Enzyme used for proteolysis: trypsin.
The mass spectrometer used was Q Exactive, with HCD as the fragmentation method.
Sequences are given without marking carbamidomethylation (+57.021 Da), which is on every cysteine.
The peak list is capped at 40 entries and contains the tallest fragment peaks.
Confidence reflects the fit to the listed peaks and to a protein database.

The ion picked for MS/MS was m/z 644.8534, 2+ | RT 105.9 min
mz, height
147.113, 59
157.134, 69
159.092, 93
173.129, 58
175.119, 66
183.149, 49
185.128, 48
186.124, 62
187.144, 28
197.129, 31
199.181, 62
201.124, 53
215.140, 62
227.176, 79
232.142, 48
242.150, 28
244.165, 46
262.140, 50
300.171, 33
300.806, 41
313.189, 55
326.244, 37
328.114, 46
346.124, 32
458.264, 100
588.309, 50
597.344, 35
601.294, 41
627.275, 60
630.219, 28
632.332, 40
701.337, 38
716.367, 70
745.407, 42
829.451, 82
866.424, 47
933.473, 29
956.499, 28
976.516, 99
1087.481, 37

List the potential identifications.
- ALQFLQLQDGR	99%

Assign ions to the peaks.
976.52	y8
829.45	y7
716.37	y6
157.13	a2
175.12	y1
313.19	b3
588.31	y5
185.13	b2
232.14	y2